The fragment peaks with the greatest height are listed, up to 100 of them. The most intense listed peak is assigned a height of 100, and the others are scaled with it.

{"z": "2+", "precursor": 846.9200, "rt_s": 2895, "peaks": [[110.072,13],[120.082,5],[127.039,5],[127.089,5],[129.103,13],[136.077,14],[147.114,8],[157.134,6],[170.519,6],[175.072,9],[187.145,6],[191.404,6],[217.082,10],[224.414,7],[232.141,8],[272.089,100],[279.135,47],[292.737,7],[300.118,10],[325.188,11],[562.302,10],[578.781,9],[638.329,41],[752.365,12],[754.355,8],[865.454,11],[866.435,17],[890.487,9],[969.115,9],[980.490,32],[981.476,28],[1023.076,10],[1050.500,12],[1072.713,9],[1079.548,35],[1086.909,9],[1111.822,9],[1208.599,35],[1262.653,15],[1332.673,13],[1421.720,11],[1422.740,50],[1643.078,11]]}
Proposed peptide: [Acetyl]-DNTLQVDINGFTTGR
Confidence in the match: high, 99%
Mods: acetylation on the N-terminus
Elemental formula: C71H113N21O27
Precursor mass error: +8.2 ppm
Cleavages seen: 7 of 14
From protein: Transforming growth factor beta-1 proprotein (TGFB1, P01137)
Protein's organism: Homo sapiens
Stretches of unproven order: D1-N2, T3-Q5, G10-T13, G14-R15
Ion assignments:
| m/z | ion |
|---|---|
| 232.141 | y2 |
| 638.329 | y6 |
| 752.365 | y7 |
| 865.454 | y8 |
| 980.490 | y9 |
| 1079.548 | y10 |
| 1421.720 | y13 |
| 272.089 | b2 |
| 120.082 | F immonium |

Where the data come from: This one is from Homo sapiens. Proteolysis was carried out with trypsin. Acquired with HCD fragmentation.